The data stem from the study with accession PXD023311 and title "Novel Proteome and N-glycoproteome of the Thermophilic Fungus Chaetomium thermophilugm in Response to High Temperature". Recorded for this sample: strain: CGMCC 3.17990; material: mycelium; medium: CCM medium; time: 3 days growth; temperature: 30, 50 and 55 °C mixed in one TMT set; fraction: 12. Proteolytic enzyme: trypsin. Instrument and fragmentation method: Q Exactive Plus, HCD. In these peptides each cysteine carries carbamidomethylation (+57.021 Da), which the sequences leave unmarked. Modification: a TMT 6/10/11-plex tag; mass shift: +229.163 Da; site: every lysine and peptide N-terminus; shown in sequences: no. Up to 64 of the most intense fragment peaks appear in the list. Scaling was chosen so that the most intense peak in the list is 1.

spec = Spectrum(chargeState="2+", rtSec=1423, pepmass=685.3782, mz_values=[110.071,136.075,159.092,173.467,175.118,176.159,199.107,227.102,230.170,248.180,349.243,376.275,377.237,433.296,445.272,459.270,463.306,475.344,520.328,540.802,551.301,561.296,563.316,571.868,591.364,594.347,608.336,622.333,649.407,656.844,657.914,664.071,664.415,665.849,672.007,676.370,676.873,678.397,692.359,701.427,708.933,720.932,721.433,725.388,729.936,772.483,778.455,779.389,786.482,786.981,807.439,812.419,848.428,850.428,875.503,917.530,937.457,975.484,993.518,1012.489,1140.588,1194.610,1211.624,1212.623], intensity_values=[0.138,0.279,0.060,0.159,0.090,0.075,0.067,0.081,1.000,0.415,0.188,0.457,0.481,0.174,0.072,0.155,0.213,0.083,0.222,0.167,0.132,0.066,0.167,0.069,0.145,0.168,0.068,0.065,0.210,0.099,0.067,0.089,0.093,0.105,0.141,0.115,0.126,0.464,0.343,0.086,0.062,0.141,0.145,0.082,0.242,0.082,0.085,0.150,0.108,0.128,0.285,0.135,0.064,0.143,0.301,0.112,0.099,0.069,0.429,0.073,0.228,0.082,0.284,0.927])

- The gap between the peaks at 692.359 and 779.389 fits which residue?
  The gap amounts to 87.030; the matching residue is serine (S) at residue mass 87.032.

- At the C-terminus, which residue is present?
  K (lysine).

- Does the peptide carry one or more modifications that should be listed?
  The answer is no.

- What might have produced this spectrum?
  FWESASGK 99%

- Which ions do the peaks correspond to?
  230.170: whole tag; 377.237: b1; 678.397: y5; 376.275: y1; 993.518: y7; 692.359: b3; 807.439: y6; 520.328: y3; 349.243: a1; 433.296: y2; 563.316: b2; 779.389: b4; 591.364: y4; 850.428: b5; 676.873: precursor-H2O 2+ 13C; 676.370: precursor-H2O 2+; 937.457: b6; 159.092: W immonium

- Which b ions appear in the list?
  b1, b2, b3, b4, b5 and b6.

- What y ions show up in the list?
  y1, y2, y3, y4, y5, y6 and y7.

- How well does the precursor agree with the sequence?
  Theoretical m/z 685.3794; mass error -1.8 ppm.